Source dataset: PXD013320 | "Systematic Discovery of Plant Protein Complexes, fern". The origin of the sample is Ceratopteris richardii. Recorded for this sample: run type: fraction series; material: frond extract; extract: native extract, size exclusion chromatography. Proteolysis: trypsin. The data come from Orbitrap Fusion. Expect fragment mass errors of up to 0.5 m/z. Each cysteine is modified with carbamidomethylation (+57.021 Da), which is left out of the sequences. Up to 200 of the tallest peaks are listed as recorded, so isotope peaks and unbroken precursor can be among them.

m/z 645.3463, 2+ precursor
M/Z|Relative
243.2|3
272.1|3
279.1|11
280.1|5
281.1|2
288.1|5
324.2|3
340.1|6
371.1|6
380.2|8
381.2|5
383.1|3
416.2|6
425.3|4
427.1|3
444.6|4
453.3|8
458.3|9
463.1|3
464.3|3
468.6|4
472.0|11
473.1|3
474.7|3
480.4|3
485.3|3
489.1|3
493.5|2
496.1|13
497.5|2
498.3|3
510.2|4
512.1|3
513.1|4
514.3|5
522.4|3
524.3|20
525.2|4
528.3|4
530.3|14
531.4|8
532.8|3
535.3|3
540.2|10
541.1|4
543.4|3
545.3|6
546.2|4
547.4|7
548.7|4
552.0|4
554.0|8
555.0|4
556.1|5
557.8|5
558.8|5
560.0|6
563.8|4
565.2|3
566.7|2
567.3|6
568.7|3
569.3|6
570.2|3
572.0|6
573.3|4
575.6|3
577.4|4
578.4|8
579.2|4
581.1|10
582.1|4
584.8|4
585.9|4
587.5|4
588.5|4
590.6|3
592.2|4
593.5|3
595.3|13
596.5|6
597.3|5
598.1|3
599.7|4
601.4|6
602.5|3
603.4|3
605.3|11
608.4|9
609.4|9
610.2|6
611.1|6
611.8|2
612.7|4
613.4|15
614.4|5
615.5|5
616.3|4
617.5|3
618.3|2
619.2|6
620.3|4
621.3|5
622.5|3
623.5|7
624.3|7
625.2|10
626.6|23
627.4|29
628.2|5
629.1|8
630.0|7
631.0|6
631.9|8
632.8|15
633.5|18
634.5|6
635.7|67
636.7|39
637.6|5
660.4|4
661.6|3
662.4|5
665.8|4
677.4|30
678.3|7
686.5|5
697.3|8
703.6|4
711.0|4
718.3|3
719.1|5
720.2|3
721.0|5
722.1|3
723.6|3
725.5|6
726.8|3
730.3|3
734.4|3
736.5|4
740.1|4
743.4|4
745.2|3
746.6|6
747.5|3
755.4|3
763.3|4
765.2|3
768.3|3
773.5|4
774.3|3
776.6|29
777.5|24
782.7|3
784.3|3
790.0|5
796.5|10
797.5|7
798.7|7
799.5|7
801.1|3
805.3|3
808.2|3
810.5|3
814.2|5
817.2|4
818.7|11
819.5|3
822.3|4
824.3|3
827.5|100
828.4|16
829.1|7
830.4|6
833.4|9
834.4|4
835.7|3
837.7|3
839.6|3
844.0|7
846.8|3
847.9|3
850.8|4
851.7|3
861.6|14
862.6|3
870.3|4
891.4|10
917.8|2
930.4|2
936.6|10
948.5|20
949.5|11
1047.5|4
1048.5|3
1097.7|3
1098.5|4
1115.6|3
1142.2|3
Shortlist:
  ELVGDVFNQLR (confident, 99%)
Elemental formula: C57H92N16O18
Calculated monoisotopic mass: 1288.6776 Da
Precursor mass error: +0.4 ppm
Matched intensity: 13%
Bonds covered: 9 of 10
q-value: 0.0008
Species: Ceratopteris richardii
Residues the ladder does not order: Q9-L10
Matched peaks:
ion	m/z
y5	677.4
y8	948.5
y9(2+)	524.3
b6	613.4
y4	530.3
b6-H2O	595.3
y8+i	949.5
y10(2+)	581.1
y7	891.4
y5+i	678.3
y3	416.2
b5	514.3
b6+i	614.4
y9	1047.5
b3-H2O	324.2
y9+i	1048.5
b10	1115.6
b2	243.2